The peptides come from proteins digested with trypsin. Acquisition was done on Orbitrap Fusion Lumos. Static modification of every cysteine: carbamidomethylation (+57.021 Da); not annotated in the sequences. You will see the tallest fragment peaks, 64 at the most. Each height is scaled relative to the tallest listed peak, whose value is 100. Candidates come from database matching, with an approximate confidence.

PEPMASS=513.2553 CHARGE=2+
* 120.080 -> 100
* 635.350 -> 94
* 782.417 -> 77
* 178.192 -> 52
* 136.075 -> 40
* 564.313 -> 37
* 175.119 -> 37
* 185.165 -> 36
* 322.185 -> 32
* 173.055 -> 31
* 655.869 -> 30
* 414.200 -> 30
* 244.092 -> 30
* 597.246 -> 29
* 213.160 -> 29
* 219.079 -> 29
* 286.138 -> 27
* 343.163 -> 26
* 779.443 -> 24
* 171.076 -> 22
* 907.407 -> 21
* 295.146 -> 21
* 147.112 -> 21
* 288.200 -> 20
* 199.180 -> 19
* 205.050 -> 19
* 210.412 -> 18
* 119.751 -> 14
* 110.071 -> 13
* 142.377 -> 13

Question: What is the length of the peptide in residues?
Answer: 9 residues in total.

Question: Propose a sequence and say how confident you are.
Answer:
- DGAFAEFLR: 0.99

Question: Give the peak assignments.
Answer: 120.080 F immonium, 173.055 b2, 175.119 y1, 244.092 b3, 288.200 y2, 564.313 y4, 635.350 y5, 782.417 y6

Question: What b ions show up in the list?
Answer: b2 and b3.